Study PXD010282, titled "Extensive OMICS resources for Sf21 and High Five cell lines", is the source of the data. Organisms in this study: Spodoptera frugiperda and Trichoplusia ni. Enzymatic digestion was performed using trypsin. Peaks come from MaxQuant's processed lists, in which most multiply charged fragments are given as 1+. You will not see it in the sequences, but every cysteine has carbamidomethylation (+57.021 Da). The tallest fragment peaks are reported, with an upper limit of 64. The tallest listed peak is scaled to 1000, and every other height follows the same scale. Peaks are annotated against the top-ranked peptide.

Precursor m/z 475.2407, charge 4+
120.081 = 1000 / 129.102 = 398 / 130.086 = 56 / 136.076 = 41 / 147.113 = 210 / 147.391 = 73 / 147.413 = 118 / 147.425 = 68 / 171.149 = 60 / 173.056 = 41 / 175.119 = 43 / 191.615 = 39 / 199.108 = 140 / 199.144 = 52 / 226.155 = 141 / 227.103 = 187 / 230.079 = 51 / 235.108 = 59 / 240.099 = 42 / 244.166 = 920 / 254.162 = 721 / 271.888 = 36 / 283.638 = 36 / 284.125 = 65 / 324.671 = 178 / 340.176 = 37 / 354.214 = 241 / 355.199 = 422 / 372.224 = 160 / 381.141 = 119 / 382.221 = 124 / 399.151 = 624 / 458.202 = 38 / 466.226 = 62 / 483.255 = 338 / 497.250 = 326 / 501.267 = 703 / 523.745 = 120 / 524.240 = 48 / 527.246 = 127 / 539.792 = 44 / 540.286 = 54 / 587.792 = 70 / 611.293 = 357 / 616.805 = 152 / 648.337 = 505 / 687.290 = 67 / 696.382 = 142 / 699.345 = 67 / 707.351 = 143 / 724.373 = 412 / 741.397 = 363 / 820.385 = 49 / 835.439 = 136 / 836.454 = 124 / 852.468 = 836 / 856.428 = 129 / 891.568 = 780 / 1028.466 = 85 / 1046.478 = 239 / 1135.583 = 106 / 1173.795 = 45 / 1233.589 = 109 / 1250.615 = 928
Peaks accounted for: y1 +K = 147.11 | y2 +P = 244.17 | y3 +Q = 372.22 | y4 +E = 501.27 | y5 +F = 648.34 | y5^2 = 324.67 | y7 +GD = 820.39 | y9 +PE = 1046.48 | y9^2 = 523.75 | y10^2 +K = 587.79 | b2 +RP = 254.16 | b3 +Q = 382.22 | b3^2 = 191.62 | b4 +D = 497.25 | b5 +N = 611.29 | b6 +L = 724.37 | b7 +K = 852.47 | b9^2 +PE = 539.79 | b10 +G = 1135.58 | b11 +D = 1250.62 | b12^2 +F = 699.35 | y1-H2O = 129.10 | y1-NH3 = 130.09 | y2-H2O = 226.16 | y3-H2O = 354.21 | y3-NH3 = 355.20 | y4-H2O = 483.26 | y9-H2O = 1028.47 | b6-NH3 = 707.35 | b7-NH3 = 835.44 | b11-NH3 = 1233.59 | b11-H2O^2 = 616.81 | a6 = 696.38 | internal GD = 173.06 | internal PE-CO = 199.11 | internal PE = 227.10 | internal DN = 230.08 | internal PEG = 284.13 | internal PEGD = 399.15 | immonium F = 120.08
Assignment: RPQDNLKPEGDFEQPK (very high, 99%)
Elemental formula: C82H128N24O28 | Theoretical neutral mass: 1896.9330 Da | Intensity explained: 82% | Cleavages seen: 13 of 15 | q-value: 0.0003 | Protein: Titin isoform X1 (LOC113495447, A0A7E5VNR1) | Protein positions: 2712-2727 | Order not fixed by the main ion series: R1-P2, P8-E9